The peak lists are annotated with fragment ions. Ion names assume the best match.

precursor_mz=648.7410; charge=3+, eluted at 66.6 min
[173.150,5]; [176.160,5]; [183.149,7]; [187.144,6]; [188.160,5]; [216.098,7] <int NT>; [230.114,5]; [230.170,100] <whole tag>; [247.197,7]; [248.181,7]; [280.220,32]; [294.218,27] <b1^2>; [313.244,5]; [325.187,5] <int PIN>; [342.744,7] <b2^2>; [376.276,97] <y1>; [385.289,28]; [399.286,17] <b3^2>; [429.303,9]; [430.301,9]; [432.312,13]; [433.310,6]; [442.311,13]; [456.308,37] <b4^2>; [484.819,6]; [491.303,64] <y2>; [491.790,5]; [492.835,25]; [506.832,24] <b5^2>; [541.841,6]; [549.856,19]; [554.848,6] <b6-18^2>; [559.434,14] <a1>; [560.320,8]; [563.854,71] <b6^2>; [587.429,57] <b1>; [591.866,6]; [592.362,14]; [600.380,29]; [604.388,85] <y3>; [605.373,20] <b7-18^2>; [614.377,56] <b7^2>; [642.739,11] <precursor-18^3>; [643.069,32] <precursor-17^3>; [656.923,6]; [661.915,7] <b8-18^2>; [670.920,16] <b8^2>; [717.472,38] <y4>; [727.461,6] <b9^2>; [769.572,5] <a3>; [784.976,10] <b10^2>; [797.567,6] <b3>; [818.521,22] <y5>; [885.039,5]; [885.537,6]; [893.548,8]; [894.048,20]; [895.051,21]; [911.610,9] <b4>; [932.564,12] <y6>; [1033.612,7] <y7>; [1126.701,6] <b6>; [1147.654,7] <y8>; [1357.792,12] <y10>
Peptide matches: {"[+229.1629]-K[+229.1629]PINTNTLLDK[+229.1629]": "99%"}
Monoisotopic mass: 1943.2024 Da
Share of listed intensity explained: 72%
Bond coverage: 10 of 10

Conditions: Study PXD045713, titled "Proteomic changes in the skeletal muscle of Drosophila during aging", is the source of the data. This sample is of Drosophila melanogaster origin. Experimental condition: run type: fraction series; strain: w1118; material: thorax (skeletal muscle), male; mixed conditions: age 1 week and 8 weeks; fraction: 8. Digestion enzyme: trypsin. Fragment spectra were generated by HCD and measured on Orbitrap Fusion.